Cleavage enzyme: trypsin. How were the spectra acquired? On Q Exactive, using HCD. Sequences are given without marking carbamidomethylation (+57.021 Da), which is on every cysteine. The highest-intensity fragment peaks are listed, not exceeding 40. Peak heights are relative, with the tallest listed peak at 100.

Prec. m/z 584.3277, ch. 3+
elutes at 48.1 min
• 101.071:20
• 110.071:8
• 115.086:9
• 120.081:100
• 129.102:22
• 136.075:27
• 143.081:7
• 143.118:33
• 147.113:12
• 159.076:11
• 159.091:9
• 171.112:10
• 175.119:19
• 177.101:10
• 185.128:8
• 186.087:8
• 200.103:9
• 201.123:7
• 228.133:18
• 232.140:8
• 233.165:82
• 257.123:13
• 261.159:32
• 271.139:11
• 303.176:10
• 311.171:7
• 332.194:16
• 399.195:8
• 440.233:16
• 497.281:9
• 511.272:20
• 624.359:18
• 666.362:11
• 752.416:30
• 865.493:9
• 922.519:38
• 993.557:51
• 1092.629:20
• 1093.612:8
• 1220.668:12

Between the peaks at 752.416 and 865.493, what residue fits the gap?
Between the peaks lies a gap of 113.077, matching leucine or isoleucine (L/I), for which the residue mass is 113.084.

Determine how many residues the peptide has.
Residue count: 18.

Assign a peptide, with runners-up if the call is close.
- FIAAQGAVAGIQLAHAGR (prob. 99%)

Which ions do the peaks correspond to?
{"imm. Q": 101.071, "imm. H": 110.071, "internal AA-CO": 115.086, "imm. F": 120.081, "internal AA": 143.081, "internal AV-CO": 143.118, "internal AV": 171.112, "y1": 175.119, "internal IA": 185.128, "internal QG": 186.087, "internal AQ": 200.103, "internal GAV": 228.133, "y2": 232.140, "a2": 233.165, "internal AQG": 257.123, "b2": 261.159, "internal AAQ": 271.139, "y3": 303.176, "b3": 332.194, "y4": 440.233, "y10^2": 497.281, "y5": 511.272, "y6": 624.359, "y14-NH3^2": 666.362, "y7": 752.416, "y8": 865.493, "y9": 922.519, "y10": 993.557, "y11": 1092.629}

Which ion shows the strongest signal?
The peak at m/z 120.081 comes from imm. F, that is, the immonium ion of phenylalanine.

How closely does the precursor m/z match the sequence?
The deviation from the calculated m/z of 584.3286 is -1.5 ppm.

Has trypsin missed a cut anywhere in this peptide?
No, none.